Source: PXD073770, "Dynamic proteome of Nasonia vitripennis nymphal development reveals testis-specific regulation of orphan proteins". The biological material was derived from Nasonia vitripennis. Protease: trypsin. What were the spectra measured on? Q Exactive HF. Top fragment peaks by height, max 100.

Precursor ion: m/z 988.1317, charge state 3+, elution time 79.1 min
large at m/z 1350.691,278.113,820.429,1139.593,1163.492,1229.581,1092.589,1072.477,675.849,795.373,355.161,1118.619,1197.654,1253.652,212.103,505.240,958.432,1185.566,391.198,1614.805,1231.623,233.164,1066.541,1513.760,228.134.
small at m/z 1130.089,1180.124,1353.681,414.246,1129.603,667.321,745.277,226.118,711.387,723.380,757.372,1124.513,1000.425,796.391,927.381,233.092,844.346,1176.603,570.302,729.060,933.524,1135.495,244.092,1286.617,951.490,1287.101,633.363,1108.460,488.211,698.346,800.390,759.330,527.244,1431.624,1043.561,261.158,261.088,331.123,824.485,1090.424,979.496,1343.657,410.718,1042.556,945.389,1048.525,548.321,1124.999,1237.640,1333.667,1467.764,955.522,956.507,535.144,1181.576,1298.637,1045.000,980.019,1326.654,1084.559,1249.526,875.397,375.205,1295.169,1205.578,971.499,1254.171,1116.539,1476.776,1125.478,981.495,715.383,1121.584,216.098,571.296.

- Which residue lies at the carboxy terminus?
  K, lysine.

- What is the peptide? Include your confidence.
  YNLNPIC[+57.0215]GSDDVTYPNPSMLYC[+57.0215]IKK, very strong, 99%

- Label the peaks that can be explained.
  261.088 is b2-NH3 | 278.113 is b2 | 391.198 is b3 | 488.211 is b4-NH3 | 505.240 is b4 | 548.321 is y4 | 570.302 is y9^2 | 675.849 is y11^2 | 698.346 is b6-NH3 | 711.387 is y5 | 715.383 is b6 | 757.372 is y12^2 | 824.485 is y6 | 875.397 is b7 | 955.522 is y7 | 1042.556 is y8 | 1043.561 is y8 isotope | 1121.584 is y9-H2O | 1124.513 is y19^2 | 1139.593 is y9 | 1229.581 is y21^2 | 1249.526 is b11 | 1253.652 is y10 | 1286.617 is y22^2 | 1333.667 is y11-NH3 | 1350.691 is y11 | 1431.624 is b13-H2O | 1513.760 is y12 | 1614.805 is y13
Further peaks fit a co-eluting peptide: LFNETTATALTYGIYKQDLPPPDAAPR (3+, m/z 988.51): 261.158 is b2 | 375.205 is b3 | 414.246 is y4 | 723.380 is y7 | 820.429 is y8 | 1176.603 is y11 | 1326.654 is b12 | 1467.764 is y13